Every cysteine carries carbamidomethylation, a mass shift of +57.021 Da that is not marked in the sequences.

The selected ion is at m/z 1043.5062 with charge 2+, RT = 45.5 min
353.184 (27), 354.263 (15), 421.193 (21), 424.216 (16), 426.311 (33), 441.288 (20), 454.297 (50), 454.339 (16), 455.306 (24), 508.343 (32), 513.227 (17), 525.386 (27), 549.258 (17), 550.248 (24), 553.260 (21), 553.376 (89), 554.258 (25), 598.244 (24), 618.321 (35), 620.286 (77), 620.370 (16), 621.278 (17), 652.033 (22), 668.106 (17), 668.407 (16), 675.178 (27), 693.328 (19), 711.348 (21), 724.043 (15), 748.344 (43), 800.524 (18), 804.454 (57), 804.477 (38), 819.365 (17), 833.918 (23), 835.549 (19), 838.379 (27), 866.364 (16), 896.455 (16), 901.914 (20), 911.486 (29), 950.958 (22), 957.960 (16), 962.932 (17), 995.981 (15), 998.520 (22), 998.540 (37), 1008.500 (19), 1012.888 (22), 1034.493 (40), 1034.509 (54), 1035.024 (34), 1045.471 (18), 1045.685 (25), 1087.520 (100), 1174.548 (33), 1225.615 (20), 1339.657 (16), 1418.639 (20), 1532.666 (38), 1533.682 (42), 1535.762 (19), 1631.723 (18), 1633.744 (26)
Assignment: ALVGLVNDESPEIQAQCNK via the M+1 peak
Conf.: good, 90%
PTMs: only the fixed ones
Molecular formula: C87H145N25O32S
Share of listed intensity explained: 39%
Measured neutral mass: 2084.998 Da (M+1 peak)
Fragment matches:
y3: 421.193
y5: 620.286
y6: 748.344
y9: 1087.520
y10: 1174.548
y12: 1418.639
y13: 1532.666
y14: 1631.723
y17^2: 950.958
b5: 454.297
b6: 553.376
b9: 911.486
b10: 998.520
a5: 426.311
prec-NH3^2: 1034.509
y13 iso1: 1533.682

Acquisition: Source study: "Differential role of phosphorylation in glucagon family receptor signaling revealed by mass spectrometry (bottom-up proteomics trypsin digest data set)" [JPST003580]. Biological source: Homo sapiens. The sample: strain: FreeStyle 293-F; material: cells; treatment: vehicle (DMSO); time: 10 min. The peptides come from proteins digested with trypsin.